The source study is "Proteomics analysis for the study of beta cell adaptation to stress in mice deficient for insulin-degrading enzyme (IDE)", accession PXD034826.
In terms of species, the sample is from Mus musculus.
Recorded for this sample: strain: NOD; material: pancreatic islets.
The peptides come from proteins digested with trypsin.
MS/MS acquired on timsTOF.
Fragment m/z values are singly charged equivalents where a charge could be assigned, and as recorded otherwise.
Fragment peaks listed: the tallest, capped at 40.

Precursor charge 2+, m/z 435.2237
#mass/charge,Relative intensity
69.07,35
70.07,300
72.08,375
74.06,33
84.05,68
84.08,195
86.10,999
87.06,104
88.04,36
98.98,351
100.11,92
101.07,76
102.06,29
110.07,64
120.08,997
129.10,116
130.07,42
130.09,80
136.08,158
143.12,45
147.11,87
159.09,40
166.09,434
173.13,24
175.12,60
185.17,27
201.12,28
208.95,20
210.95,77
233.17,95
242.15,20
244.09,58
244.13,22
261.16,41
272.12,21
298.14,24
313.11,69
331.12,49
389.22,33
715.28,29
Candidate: unidentified
Observed mass: 868.433 Da